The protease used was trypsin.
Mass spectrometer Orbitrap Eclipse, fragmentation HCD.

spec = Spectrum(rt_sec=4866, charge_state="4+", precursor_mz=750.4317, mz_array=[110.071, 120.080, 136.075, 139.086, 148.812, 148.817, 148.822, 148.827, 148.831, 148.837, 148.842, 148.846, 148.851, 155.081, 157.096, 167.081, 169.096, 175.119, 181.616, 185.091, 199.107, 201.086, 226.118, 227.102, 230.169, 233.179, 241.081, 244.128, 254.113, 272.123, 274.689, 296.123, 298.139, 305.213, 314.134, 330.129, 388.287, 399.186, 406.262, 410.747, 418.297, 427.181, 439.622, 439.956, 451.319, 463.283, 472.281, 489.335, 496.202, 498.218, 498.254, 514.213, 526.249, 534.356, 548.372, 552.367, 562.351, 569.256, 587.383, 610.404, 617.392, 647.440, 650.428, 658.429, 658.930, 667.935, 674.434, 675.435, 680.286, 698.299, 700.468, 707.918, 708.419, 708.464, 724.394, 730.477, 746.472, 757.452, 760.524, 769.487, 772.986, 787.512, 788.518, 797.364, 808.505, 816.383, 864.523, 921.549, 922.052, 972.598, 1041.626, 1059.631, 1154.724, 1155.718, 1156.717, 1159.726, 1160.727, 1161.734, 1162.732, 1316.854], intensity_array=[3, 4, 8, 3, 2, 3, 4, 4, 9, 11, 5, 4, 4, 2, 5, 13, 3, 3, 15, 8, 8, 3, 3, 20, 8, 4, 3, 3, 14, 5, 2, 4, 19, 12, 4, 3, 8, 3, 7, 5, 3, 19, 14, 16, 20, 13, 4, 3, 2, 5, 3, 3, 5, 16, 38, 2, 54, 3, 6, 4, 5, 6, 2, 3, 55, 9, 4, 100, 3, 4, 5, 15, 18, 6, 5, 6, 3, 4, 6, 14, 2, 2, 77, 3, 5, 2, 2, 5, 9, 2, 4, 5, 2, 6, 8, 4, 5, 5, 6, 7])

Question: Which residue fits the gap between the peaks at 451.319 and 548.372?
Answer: The gap equals 97.053 and corresponds to proline (P), which has a residue mass of 97.053.

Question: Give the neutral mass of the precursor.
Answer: Multiplying (m/z − 1.00728) by 4 gives a neutral mass of 2997.698 Da.

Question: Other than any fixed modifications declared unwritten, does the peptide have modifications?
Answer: Yes, report a TMTpro tag on the N-terminus, a TMTpro tag on K16, phosphorylation on S18 and a TMTpro tag on K20.

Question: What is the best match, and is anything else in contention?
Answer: [TMTpro]-TGVLLPSSPEAEVPGK[TMTpro]LS[Phospho]PK[TMTpro] - very high

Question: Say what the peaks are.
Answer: int. PG at 155.081 | int. GV at 157.096 | int. PS-H2O at 167.081 | int. PS at 185.091 | int. PE-CO at 199.107 | int. EA at 201.086 | int. PE at 227.102 | int. PSS-H2O at 254.113 | int. PSS at 272.123 | y2++ at 274.689 | int. SPE-H2O at 296.123 | int. PEA at 298.139 | tag ion at 305.213 | int. SPE at 314.134 | int. EAE at 330.129 | b1+ at 406.262 | int. PEAE at 427.181 | y1+ at 451.319 | b2+ at 463.283 | y7+++ at 472.281 | int. PSSPE at 498.218 | int. PEAEV at 526.249 | a3+ at 534.356 | y2+ at 548.372 | b3+ at 562.351 | int. PSSPEA at 569.256 | int. PGK[TMTpro] at 587.383 | y6-H3PO4++ at 610.404 | y3-H3PO4+ at 617.392 | a4+ at 647.440 | y7-H3PO4++ at 658.930 | b4+ at 675.435 | int. PGK[TMTpro]L at 700.468 | y7++ at 707.918 | y7++ M+1 at 708.419 | y8-H3PO4++ at 708.464 | y4-H3PO4+ at 730.477 | y8++ at 757.452 | a5+ at 760.524 | y9-H3PO4++ at 772.986 | b5+ at 788.518 | y10-H3PO4++ at 808.505 | y12-H3PO4++ at 921.549 | y12-H3PO4++ M+1 at 922.052 | b7+ at 972.598 | b8-H2O+ at 1041.626 | b8+ at 1059.631 | y7-H3PO4+ at 1316.854

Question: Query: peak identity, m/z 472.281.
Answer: The ion y7+++ gives the peak at m/z 472.281; it corresponds to the last 7 residues (PGKLSPK), charge 3+.

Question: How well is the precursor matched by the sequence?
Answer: Calculated m/z: 750.4316; error: +0.1 ppm.